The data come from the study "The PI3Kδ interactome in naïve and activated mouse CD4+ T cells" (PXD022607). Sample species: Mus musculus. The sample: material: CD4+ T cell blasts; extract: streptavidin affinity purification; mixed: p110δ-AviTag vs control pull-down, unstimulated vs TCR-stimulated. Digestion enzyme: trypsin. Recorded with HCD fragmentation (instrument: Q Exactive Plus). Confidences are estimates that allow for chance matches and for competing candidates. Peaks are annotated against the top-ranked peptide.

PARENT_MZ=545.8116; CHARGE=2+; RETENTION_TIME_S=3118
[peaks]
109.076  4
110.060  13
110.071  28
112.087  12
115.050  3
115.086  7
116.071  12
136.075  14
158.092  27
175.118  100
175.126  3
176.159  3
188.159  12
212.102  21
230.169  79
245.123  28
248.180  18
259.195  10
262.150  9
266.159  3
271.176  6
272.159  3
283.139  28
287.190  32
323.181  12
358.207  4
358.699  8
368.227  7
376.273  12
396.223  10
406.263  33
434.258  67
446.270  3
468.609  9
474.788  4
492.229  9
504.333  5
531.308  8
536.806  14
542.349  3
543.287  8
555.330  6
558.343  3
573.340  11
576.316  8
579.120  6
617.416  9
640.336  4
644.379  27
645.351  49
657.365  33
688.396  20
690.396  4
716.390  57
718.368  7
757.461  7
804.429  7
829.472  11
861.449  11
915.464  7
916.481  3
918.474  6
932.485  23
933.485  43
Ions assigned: {"175.118": "y1 +R", "262.150": "y2 +S", "446.270": "y4 +AL", "657.365": "y6 +PN", "804.429": "y7 +F", "287.190": "b1 +[+229.1629]-G", "434.258": "b2 +F", "531.308": "b3 +P", "645.351": "b4 +N", "716.390": "b5 +A", "829.472": "b6 +L", "158.092": "y1-NH3", "245.123": "y2-NH3", "358.207": "y3-NH3", "543.287": "y5-NH3", "640.336": "y6-NH3", "259.195": "a1", "406.263": "a2", "688.396": "a5", "536.806": "prec-H2O^2", "212.102": "internal PN", "272.159": "internal ALS", "283.139": "internal PNA", "396.223": "internal PNAL", "112.087": "imm. R-NH3", "230.169": "whole tag"}
First choice: [+229.1629]-GFPNALSR (near certain)
Modifications: a TMT 6/10/11-plex tag on the N-terminus | Theoretical neutral mass: 1089.6134 Da | Precursor mass error: -4.3 ppm | Intensity explained: 64% | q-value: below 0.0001 | Precursor neutral mass: 1089.609 Da | Stretches of unproven order: none